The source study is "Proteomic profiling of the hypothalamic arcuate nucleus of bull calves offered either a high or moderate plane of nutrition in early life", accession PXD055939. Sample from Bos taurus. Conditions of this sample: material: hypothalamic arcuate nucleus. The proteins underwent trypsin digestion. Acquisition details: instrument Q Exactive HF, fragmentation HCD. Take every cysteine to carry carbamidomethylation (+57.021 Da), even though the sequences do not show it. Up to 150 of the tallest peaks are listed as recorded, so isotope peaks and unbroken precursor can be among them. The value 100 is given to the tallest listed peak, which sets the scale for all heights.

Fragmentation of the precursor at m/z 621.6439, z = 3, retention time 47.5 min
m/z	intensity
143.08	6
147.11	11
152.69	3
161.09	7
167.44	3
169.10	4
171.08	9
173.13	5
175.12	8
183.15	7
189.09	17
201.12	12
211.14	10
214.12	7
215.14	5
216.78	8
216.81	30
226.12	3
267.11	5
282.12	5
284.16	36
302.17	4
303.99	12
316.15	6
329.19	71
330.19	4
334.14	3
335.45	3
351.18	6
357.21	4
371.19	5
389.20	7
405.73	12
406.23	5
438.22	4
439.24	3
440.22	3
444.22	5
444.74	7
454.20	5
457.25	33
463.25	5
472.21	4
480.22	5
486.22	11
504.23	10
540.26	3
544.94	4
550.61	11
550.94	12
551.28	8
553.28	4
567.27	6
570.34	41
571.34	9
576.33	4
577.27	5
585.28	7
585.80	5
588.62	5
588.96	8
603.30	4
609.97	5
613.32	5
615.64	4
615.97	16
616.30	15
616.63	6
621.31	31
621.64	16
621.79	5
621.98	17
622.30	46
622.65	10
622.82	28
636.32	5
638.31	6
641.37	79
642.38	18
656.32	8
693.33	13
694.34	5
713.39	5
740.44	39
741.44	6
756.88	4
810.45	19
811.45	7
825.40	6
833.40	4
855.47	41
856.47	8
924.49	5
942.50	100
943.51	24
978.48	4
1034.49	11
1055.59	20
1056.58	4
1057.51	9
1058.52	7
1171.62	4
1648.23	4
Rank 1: VNHENVISCPHLGASTK
Match probability: 0.90
Modified residues: only the fixed ones | Molecular formula: C78H127N25O26S | Precursor error: -0.3 ppm | Intensity explained: 19% | Protein: D-3-phosphoglycerate dehydrogenase (PHGDH, Q5EAD2) | Stretches of unproven order: N5-V6, S8-C9, G13-T16
What each peak is:
y1	147.11
b2	214.12
b3	351.18
y7²⁺	357.21
y4-NH3	389.20
y8²⁺	405.73
y8²⁺ isotope	406.23
b8-H2O²⁺	438.22
y5	463.25
b4	480.22
y15³⁺	550.61
y15³⁺ isotope	550.94
y15³⁺ 2nd isotope	551.28
y6	576.33
y11²⁺	585.80
y16³⁺	588.62
y16³⁺ isotope	588.96
p-H2O³⁺	615.64
p-NH3³⁺	615.97
p³⁺	621.64
p³⁺ isotope	621.98
b6	693.33
y7	713.39
y14²⁺	756.88
y8	810.45
y8 isotope	811.45
y15²⁺	825.40
y10	1057.51